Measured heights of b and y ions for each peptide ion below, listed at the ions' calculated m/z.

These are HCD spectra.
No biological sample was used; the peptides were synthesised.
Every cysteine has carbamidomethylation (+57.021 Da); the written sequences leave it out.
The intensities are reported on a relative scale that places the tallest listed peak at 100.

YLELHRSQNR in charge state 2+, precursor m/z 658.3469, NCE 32
175.12 51 y1
277.15 36 b2
289.16 5 y2
399.21 15 y6 2+
406.20 39 b3
417.22 5 y3
455.75 100 y7 2+
504.25 39 y4
519.28 8 b4
520.27 18 y8 2+
571.29 10 b9 2+
576.82 11 y9 2+
656.34 12 b5
660.35 3 y5
797.41 5 y6
812.44 14 b6
1027.53 7 b8
1039.54 4 y8
1141.57 31 b9

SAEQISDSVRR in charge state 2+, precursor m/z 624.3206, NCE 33
159.08 42 b2
175.12 77 y1
288.12 33 b3
316.68 3 y5 2+
331.22 4 y2
360.19 8 y6 2+
416.18 60 b4
416.74 12 y7 2+
430.29 2 y3
480.76 72 y8 2+
517.32 100 y4
529.26 26 b5
545.29 46 y9 2+
580.80 14 y10 2+
632.35 9 y5
719.38 30 y6
731.32 12 b7
818.35 1 b8
832.46 13 y7
960.52 4 y8
1073.52 27 b10
1089.56 1 y9

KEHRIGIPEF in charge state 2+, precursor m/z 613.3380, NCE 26
166.09 10 y1
258.14 5 b2
295.13 3 y2
392.18 100 y3
395.20 3 b3
417.75 10 b7 2+
466.28 17 b8 2+
484.77 14 y8 2+
505.27 3 y4
530.80 46 b9 2+
549.29 10 y9 2+
551.30 5 b4
664.39 4 b5
675.37 2 y6
721.41 3 b6
831.47 6 y7
834.49 92 b7
968.53 22 y8
1060.59 5 b9
1097.57 11 y9

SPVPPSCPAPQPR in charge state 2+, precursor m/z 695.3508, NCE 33
175.12 1 y1
185.09 9 b2
272.17 1 y2
284.16 5 b3
333.19 1 y6 2+
381.21 2 b4
413.21 1 y7 2+
456.72 1 y8 2+
497.28 2 y4
505.25 9 y9 2+
553.77 100 y10 2+
565.30 1 b6
568.32 1 y5
603.31 1 y11 2+
665.37 11 y6
725.33 1 b7
825.40 2 y7
912.44 4 y8
1009.49 15 y9
1106.54 31 y10
1205.61 2 y11

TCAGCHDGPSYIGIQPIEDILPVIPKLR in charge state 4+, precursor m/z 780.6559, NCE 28
175.12 4 y1
257.18 2 y4 2+
262.09 10 b2
288.20 1 y2
313.72 1 y5 2+
333.12 2 b3
390.14 1 b4
411.78 19 y7 2+
416.30 1 y3
430.14 1 b8 2+
468.32 4 y8 2+
501.65 9 y13 3+
513.35 31 y4
522.19 5 b10 2+
524.87 1 y9 2+
544.33 1 y14 3+
582.38 2 y10 2+
603.72 12 b11 2+
626.43 8 y5
646.90 7 y11 2+
660.26 6 b12 2+
687.23 1 b6
688.77 12 b13 2+
703.44 2 y12 2+
725.50 5 y6
745.31 4 b14 2+
751.97 52 y13 2+
802.26 4 b7
809.34 6 b15 2+
816.00 7 y14 2+
822.56 100 y7
859.28 3 b8
872.54 2 y15 2+
901.05 13 y16 2+
935.64 22 y8
953.51 1 y26 3+
957.59 2 y17 2+
1036.45 2 b19 2+
1043.37 5 b10
1048.72 6 y9
1092.99 1 b20 2+
1163.75 6 y10
1206.43 11 b11
1292.79 8 y11
1319.51 8 b12
1376.54 8 b13
1405.88 1 y12
1489.62 5 b14
1502.93 5 y13
1617.68 4 b15

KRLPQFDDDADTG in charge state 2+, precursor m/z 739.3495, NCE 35
177.09 100 y2
285.20 47 b2
292.11 7 y3
385.74 8 b6 2+
398.29 37 b3
443.25 35 b7 2+
495.34 11 b4
500.76 31 b8 2+
558.28 84 b9 2+
593.80 19 b10 2+
623.40 68 b5
651.31 71 b11 2+
701.83 6 b12 2+
770.47 25 b6
885.49 47 b7
1000.52 35 b8
1080.41 2 y10
1115.55 64 b9
1186.59 19 b10
1301.61 40 b11
1349.60 2 y12